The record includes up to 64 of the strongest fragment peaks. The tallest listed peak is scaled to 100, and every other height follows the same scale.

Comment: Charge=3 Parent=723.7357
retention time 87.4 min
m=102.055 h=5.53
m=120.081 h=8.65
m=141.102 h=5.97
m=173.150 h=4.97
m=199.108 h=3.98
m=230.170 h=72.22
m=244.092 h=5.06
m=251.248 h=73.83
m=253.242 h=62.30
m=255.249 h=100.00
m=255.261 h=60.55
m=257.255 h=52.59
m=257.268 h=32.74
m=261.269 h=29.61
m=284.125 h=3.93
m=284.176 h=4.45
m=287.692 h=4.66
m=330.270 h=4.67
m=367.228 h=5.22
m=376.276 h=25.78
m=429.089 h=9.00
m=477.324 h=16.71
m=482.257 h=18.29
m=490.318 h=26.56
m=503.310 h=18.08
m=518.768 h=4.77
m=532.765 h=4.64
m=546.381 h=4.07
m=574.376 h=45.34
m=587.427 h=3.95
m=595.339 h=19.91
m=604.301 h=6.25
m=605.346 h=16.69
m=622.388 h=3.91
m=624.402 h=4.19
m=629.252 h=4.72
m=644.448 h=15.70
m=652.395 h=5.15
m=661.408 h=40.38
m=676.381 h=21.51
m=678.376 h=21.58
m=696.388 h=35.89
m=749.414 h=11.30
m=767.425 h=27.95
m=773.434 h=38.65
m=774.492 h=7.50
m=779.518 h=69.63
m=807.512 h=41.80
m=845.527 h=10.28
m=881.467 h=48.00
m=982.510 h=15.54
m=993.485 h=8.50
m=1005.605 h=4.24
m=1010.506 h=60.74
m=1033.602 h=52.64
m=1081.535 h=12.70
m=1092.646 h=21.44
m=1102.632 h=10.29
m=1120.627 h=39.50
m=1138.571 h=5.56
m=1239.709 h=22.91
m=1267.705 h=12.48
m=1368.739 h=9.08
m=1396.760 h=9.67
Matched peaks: 376.276 y1; 477.324 y2; 574.376 y3; 287.692 y3++; 661.408 y4; 774.492 y5; 845.527 y6; 367.228 b1; 482.257 b2; 595.339 b3; 696.388 b4; 767.425 b5; 881.467 b6; 1010.506 b7; 1138.571 b9; 678.376 b4-H2O; 749.414 b5-H2O; 993.485 b7-NH3; 532.765 b8-NH3++; 604.301 b10-H2O++; 982.510 a7; 102.055 E immonium; 230.170 cleaved tag
Candidates:
1. [+229.1629]-HDLTANEAGSVAISPTK[+229.1629], probability 99%
PTMs: a TMT 6/10/11-plex tag on the N-terminus and a TMT 6/10/11-plex tag on K17
Precursor error: +0.5 ppm
Bonds covered: 14 of 16
Precursor neutral mass: 2168.185 Da

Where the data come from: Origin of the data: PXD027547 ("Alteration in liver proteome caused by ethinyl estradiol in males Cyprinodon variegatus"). The sample comes from Cyprinodon variegatus. Recorded for this sample: run type: fraction series; material: liver; sex: male; TMT mix: 5 ethinyl estradiol 100 ng/L pools and 5 solvent control (DMSO) pools; time: 7 days exposure. The sample was digested using trypsin. Instrument = LTQ Orbitrap Elite.